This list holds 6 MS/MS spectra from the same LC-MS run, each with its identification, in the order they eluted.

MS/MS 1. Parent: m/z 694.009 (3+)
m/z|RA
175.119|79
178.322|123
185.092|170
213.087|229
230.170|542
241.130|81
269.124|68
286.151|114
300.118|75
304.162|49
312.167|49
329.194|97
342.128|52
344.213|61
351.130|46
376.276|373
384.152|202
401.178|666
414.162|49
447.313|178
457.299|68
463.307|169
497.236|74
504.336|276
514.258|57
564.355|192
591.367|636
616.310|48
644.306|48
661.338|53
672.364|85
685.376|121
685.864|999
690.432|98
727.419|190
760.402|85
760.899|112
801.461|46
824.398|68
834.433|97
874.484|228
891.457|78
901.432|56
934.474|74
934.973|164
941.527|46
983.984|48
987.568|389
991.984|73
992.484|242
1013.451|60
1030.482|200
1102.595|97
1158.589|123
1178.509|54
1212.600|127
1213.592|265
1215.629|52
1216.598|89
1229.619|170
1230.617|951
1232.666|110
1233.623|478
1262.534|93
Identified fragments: 376.276 is y1, 447.313 is y2, 504.336 is y3, 591.367 is y4, 690.432 is y5, 760.402 is y12^2, 934.474 is y15^2, 991.984 is y16^2, 213.087 is b2, 300.118 is b3, 414.162 is b4, 1262.534 is b11, 801.461 is y6-17, 185.092 is a2, 230.170 is whole tag, 760.899 is y12^2 iso1, 934.973 is y15^2 iso1
First choice: PDSNFAERSEEQVSGAK[TMT6plex] (0.99)

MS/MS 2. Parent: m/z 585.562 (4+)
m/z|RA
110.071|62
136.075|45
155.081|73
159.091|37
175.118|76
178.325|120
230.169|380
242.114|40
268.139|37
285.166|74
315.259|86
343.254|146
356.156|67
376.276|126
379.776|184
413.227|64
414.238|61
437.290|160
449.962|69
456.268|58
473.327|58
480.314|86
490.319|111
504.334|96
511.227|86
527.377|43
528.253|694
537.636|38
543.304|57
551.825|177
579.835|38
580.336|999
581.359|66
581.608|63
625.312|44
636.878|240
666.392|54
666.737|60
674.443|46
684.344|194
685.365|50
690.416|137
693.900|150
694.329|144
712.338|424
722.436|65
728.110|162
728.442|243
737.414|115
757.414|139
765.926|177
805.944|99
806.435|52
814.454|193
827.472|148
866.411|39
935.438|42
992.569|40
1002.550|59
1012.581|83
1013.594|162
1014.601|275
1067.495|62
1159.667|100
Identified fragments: 175.118 is y1, 379.776 is y4^2, 437.290 is y5^2, 551.825 is y8^2, 1159.667 is y9, 580.336 is y9^2, 636.878 is y10^2, 693.900 is y11^2, 737.414 is y12^2, 765.926 is y13^2, 814.454 is y14^2, 543.304 is y14^3, 285.166 is b2, 413.227 is b3, 528.253 is b4, 625.312 is b5, 712.338 is b6, 866.411 is b8, 1067.495 is b10, 757.414 is y13-17^2, 805.944 is y14-17^2, 268.139 is b2-17, 511.227 is b4-17, 694.329 is b6-18, 935.438 is b9-18, 684.344 is a6, 155.081 is internal PG, 242.114 is internal SPG, 356.156 is internal PGSN, 230.169 is whole tag
First choice: RQQDPSPGSNLGGGDDLK[TMT6plex]LR (0.99)

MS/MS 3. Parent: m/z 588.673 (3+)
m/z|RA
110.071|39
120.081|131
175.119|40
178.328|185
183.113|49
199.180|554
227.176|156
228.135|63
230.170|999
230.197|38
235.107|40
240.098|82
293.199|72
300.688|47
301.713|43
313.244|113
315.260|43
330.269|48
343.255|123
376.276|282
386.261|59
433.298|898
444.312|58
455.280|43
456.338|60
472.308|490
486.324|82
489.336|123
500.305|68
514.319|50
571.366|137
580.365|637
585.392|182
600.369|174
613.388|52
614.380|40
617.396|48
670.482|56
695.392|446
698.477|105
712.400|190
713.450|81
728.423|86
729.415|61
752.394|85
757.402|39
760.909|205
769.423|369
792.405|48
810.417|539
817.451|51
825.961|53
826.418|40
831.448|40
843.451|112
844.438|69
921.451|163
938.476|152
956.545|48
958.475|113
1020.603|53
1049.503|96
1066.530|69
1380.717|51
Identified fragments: 376.276 is y1, 433.298 is y2, 580.365 is y3, 695.392 is y4, 810.417 is y5, 938.476 is y6, 1066.530 is y7, 712.400 is y8^2, 769.423 is y9^2, 825.961 is y10^2, 227.176 is b2, 698.477 is b4, 792.405 is y5-18, 921.451 is y6-17, 1049.503 is y7-17, 760.909 is y9-17^2, 817.451 is y10-17^2, 199.180 is a2, 670.482 is a4, 228.135 is internal LN, 444.312 is internal NK[TMT6plex]-28, 472.308 is internal NK[TMT6plex], 486.324 is internal K[TMT6plex]Q, 585.392 is internal LNK[TMT6plex], 600.369 is internal NK[TMT6plex]Q, 614.380 is internal K[TMT6plex]QQ, 713.450 is internal LNK[TMT6plex]Q, 728.423 is internal NK[TMT6plex]QQ, 120.081 is imm. F, 230.170 is whole tag
First choice: ILNK[TMT6plex]QQDDFGK[TMT6plex] (0.99)

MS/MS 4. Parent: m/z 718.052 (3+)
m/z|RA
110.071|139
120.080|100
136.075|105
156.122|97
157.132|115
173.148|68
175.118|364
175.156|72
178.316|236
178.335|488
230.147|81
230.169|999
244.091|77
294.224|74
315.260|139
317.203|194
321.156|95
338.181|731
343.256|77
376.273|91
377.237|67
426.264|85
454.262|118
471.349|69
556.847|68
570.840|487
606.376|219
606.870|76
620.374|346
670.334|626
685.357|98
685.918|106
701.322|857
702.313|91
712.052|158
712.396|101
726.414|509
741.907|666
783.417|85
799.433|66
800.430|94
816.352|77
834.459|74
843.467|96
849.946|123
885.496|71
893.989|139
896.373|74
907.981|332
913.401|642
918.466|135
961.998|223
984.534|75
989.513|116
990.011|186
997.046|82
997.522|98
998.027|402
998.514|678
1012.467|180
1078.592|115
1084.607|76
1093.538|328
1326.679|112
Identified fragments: 175.118 is y1, 338.181 is y2, 701.322 is y5, 816.352 is y6, 913.401 is y7, 1012.467 is y8, 741.907 is y10^2, 849.946 is y12^2, 918.466 is y13^2, 317.203 is b1, 454.262 is b2, 670.334 is b4, 783.417 is b5, 570.840 is b6^2, 620.374 is b7^2, 726.414 is b9^2, 843.467 is b11^2, 907.981 is b12^2, 989.513 is b13^2, 321.156 is y2-17, 896.373 is y7-17, 834.459 is b11-18^2, 426.264 is a2, 712.052 is parent-18^3, 471.349 is internal IK[TMT6plex], 110.071 is imm. H, 120.080 is imm. F, 136.075 is imm. Y, 230.169 is whole tag, 990.011 is b13^2 iso1
First choice: [TMT6plex]-SHTDIK[TMT6plex]VPDFSEYR (0.99)

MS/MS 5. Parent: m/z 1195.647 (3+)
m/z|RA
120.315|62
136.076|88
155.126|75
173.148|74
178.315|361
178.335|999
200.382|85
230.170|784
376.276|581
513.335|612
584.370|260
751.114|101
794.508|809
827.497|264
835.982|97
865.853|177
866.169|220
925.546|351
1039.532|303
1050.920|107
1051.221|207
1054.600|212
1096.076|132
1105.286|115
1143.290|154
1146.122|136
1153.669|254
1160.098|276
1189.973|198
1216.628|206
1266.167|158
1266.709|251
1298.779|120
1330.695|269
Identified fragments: 376.276 is y1, 513.335 is y2, 584.370 is y3, 794.508 is y5, 925.546 is y6, 1054.600 is y7, 1153.669 is y8, 1039.532 is b13^2, 1096.076 is b14^2, 1160.098 is b15^2, 1216.628 is b16^2, 1266.167 is b17^2, 1330.695 is b18^2, 1189.973 is parent-17^3, 136.076 is imm. Y, 230.170 is whole tag
First choice: TGLYNYYDDEK[TMT6plex]EK[TMT6plex]LQIVEMPLAHK[TMT6plex] (0.90)

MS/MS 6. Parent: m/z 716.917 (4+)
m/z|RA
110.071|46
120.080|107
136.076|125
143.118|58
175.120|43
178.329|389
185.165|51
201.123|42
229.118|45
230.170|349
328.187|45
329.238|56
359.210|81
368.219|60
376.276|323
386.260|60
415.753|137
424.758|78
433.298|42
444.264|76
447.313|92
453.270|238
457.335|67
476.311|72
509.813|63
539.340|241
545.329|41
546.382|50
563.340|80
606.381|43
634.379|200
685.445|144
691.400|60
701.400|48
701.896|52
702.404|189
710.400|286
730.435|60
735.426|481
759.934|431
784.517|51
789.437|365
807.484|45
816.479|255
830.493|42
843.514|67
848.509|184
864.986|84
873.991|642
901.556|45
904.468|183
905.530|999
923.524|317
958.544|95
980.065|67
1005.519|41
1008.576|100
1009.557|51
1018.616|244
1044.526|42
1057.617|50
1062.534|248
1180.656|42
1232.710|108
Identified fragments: 376.276 is y1, 539.340 is y2, 702.404 is y3, 789.437 is y4, 904.468 is y5, 1005.519 is y6, 1062.534 is y7, 710.400 is y8^2, 759.934 is y9^2, 816.479 is y10^2, 873.991 is y11^2, 923.524 is y12^2, 980.065 is y13^2, 1008.576 is y14^2, 329.238 is b1, 476.311 is b2, 563.340 is b3, 634.379 is b4, 735.426 is b5, 848.509 is b6, 905.530 is b7, 1018.616 is b8, 1232.710 is b10, 901.556 is b13^2, 1044.526 is y7-18, 701.400 is y8-18^2, 864.986 is y11-18^2, 545.329 is b3-18, 830.493 is b6-18, 606.381 is a4, 201.123 is internal DI-28, 229.118 is internal DI, 328.187 is internal LVD, 457.335 is internal VK[TMT6plex], 685.445 is internal DIVK[TMT6plex], 120.080 is imm. F, 136.076 is imm. Y, 230.170 is whole tag, 701.896 is y8-18^2 iso1
First choice: [TMT6plex]-VFSATLGLVDIVK[TMT6plex]GTN[Deamidated]SYYK[TMT6plex] isolated at M+1 (0.90)

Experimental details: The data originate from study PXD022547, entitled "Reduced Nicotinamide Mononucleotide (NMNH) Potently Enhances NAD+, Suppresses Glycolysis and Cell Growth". The biological material was derived from Homo sapiens. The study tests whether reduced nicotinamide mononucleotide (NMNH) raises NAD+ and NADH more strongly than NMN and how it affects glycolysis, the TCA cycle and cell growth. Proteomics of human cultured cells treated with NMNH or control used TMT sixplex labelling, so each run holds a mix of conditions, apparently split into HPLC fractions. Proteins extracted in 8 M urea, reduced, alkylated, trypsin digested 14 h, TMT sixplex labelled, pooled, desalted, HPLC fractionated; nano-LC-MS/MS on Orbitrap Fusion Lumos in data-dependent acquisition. The proteins underwent trypsin digestion. MS instrument: Orbitrap Fusion Lumos | fragmentation: HCD.